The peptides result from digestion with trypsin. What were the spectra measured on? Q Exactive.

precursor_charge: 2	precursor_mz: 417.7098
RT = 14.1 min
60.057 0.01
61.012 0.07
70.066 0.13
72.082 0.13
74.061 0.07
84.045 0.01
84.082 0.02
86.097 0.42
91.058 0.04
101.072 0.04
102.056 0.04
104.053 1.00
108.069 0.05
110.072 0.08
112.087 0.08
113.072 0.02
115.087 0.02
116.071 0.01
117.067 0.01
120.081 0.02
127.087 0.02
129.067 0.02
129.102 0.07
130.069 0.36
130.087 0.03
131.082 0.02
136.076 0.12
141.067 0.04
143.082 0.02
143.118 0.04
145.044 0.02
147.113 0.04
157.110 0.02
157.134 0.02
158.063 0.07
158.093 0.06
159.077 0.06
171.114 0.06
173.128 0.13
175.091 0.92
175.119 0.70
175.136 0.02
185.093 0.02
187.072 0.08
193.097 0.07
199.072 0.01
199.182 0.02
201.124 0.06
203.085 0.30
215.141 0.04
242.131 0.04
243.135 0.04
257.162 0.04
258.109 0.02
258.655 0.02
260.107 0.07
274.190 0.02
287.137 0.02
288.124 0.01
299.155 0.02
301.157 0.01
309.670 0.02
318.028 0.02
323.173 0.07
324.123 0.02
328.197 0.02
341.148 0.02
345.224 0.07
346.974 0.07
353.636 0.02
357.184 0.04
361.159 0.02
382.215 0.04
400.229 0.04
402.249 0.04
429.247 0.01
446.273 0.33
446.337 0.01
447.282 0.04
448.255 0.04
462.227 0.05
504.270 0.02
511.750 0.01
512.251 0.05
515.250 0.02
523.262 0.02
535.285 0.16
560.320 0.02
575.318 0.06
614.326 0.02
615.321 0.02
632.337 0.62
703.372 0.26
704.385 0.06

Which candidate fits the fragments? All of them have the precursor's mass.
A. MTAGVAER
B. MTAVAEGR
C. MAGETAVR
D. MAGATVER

Answer C: MAGETAVR.

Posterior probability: 0.99
Annotation: 72.082 (imm. V), 74.061 (imm. T), 84.045 (imm. E-H2O), 101.072 (internal AG-CO), 102.056 (imm. E), 104.053 (imm. M), 112.087 (imm. R-NH3), 129.067 (internal AG), 143.118 (internal AV-CO), 157.110 (y1-H2O), 158.093 (y1-NH3), 159.077 (internal GE-CO), 171.114 (internal AV), 175.091 (a2), 175.119 (y1), 187.072 (internal GE), 203.085 (b2), 257.162 (y2-NH3), 258.109 (internal AGE), 260.107 (b3), 274.190 (y2), 328.197 (y3-NH3), 345.224 (y3), 429.247 (y4-NH3), 446.273 (y4), 575.318 (y5), 614.326 (y6-H2O), 632.337 (y6), 703.372 (y7)